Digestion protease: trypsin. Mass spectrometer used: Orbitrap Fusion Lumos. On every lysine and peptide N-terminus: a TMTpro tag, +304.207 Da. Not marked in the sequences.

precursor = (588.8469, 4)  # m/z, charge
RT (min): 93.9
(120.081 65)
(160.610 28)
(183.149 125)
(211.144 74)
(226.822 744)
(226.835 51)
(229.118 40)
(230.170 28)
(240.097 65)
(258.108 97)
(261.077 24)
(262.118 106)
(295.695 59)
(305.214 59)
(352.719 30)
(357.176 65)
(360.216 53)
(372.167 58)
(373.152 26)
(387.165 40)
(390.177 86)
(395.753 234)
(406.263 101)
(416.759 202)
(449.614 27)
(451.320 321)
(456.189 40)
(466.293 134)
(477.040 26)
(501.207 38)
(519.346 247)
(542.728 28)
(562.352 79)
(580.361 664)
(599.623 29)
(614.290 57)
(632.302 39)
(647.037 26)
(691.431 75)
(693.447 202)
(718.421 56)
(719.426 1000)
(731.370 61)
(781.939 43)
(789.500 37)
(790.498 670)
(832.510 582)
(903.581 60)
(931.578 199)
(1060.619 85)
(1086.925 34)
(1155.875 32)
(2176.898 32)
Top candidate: TIAELVEQFNLPIEK
Match confidence: confident, 99%
Chemical formula: C96[13C]14H180N20[15N]4O31; Share of listed intensity explained: 72%; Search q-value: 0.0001; Measured neutral mass: 2351.358 Da
Explained peaks:
| m/z | ion |
|---|---|
| 451.320 | y1 |
| 580.361 | y2 |
| 693.447 | y3 |
| 790.498 | y4 |
| 395.753 | y4^2+ |
| 903.581 | y5 |
| 406.263 | b1 |
| 519.346 | b2 |
| 719.426 | b4 |
| 832.510 | b5 |
| 931.578 | b6 |
| 1060.619 | b7 |
| 562.352 | y2-H2O |
| 691.431 | a4 |
| 183.149 | int LP-CO |
| 211.144 | int LP |
| 229.118 | int VE |
| 240.097 | int EQ-H2O |
| 258.108 | int EQ |
| 262.118 | int FN |
| 357.176 | int VEQ |
| 390.177 | int QFN |
| 120.081 | Imm-F |
| 305.214 | tag ion |